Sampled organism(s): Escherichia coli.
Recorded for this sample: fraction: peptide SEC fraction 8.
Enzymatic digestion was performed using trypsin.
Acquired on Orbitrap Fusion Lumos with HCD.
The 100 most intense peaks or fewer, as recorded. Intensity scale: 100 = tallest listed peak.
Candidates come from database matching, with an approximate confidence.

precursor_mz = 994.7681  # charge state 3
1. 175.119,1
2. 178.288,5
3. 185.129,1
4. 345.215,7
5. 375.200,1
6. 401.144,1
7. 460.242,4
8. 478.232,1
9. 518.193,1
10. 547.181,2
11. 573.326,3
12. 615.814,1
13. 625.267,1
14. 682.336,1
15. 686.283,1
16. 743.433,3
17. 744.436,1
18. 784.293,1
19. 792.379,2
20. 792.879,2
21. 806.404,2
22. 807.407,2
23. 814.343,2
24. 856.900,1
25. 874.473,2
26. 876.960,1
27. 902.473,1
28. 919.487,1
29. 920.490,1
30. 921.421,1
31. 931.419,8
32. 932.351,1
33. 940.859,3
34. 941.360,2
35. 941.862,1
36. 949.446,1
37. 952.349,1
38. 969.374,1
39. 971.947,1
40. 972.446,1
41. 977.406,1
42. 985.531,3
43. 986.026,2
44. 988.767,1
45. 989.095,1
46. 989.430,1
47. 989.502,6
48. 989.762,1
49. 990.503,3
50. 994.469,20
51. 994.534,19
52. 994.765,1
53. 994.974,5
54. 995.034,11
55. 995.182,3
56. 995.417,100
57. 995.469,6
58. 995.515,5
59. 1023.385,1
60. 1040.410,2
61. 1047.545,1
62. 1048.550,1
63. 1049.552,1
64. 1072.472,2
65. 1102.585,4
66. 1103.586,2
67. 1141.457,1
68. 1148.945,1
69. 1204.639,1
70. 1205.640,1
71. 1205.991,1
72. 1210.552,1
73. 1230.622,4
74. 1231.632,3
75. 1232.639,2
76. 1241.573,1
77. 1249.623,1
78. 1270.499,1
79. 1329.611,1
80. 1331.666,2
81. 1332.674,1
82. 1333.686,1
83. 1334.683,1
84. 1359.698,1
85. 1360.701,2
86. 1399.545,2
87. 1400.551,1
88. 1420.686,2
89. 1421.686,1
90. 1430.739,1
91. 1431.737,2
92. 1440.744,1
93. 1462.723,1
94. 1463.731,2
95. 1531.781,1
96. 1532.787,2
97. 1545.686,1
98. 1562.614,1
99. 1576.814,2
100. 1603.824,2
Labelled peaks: 345.215 y3 +PTK | 460.242 y4 +D | 573.326 y5 +L | 743.433 y7 +GI | 874.473 y8 +M | 989.502 y9 +D | 1102.585 y10 +I | 1249.623 y11 +M(+15.99) | 682.336 y12 2+ +N | 1420.686 y13 +G | 792.379 y14 2+ +Y | 856.900 y15 2+ +E | 921.421 y16 2+ +E | 971.947 y17 2+ +T | 401.144 b5 | 784.293 b8 +YGY | 969.374 b10 +NA | 1040.410 b11 +A | 1141.457 b12 +T | 1270.499 b13 +E | 1399.545 b14 +E | 1562.614 b15 +Y | 547.181 b6-NH3 | 952.349 b10-NH3 | 1023.385 b11-NH3 | 988.767 prec-H2O 3+ | 994.765 prec 3+ | 744.436 y7 isotope | 792.879 y14 2+ isotope | 972.446 y17 2+ isotope | 989.095 prec-H2O 3+ isotope | 989.430 prec-H2O 3+ 2nd isotope | 989.762 prec-H2O 3+ 3rd isotope | 990.503 y9 isotope | 1103.586 y10 isotope | 1400.551 b14 isotope | 1421.686 y13 isotope
Call: GGDGNYGYNAATEEYGNM(+15.99)IDMGILDPTK (high, 99%)
PTMs: oxidation on M18
Precursor error: +4.3 ppm
Share of listed intensity explained: 21%
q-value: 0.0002
Source protein: Chaperonin GroEL (groEL, P0A6F7)
Residues: 471-498
Organism: Escherichia coli
Measured neutral mass: 2981.282 Da